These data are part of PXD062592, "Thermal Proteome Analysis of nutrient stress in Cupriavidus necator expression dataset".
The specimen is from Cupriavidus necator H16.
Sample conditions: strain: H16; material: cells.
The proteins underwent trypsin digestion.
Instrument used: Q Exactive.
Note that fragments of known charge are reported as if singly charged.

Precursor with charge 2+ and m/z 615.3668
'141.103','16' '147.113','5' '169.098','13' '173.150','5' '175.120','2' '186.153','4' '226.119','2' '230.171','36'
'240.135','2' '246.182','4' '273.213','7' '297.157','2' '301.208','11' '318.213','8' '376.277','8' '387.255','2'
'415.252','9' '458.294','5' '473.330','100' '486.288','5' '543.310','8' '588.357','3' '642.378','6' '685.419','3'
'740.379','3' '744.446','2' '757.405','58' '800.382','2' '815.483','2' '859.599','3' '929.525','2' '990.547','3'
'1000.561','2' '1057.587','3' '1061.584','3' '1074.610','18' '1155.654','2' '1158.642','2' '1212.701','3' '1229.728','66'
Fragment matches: y1 376.28; y2 473.33; y3 588.36; y5 744.45; y6 815.48; y7 929.53; b1 301.21; b2 415.25; b3 486.29; b4 543.31; b5 642.38; b6 757.41; b6-17 740.38; a1 273.21; a2 387.26; a3 458.29; p 1229.73; tag ion 230.17
Candidate peptides:
#1 (tmt)-ANAGVDPK(tmt) - confident
Molecular formula: C48[13C]8H94N12[15N]2O16; Intensity explained: 76%; Cleavages seen: 7 of 7; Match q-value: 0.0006; Measured neutral mass: 1228.719 Da; Residues whose order the peaks leave open: none